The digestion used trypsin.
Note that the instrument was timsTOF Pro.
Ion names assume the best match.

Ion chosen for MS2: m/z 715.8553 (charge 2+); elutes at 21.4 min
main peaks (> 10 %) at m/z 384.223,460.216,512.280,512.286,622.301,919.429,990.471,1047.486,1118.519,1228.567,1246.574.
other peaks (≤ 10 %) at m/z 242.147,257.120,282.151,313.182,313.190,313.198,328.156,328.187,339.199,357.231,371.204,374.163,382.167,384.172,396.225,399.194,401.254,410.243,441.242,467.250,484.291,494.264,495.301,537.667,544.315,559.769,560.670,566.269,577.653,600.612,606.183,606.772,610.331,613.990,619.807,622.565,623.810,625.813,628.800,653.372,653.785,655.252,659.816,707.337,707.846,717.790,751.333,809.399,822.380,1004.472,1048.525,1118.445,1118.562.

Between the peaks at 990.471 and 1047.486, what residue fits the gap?
The spacing of 57.015 matches glycine (G), whose residue mass is 57.021.

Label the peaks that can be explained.
b3 = 313.190, b4 = 384.223, b5 = 441.242, y9²⁺ = 460.216, b6-H2O = 494.264, b6 = 512.280, y12²⁺ = 559.769, y6 = 622.301, parent-NH3²⁺ = 707.337, y7 = 751.333, b9 = 809.399, y8 = 822.380, y9 = 919.429, y10 = 990.471, y11 = 1047.486, y12 = 1118.519, y13-H2O = 1228.567, y13 = 1246.574

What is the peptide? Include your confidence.
ALQAGAPAEGSAMTR, probability 0.99

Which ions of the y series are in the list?
y6, y7, y8, y9, y10, y11, y12 and y13.

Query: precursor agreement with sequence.
The theoretical value, m/z 715.8565, yields a relative error of -1.6 ppm.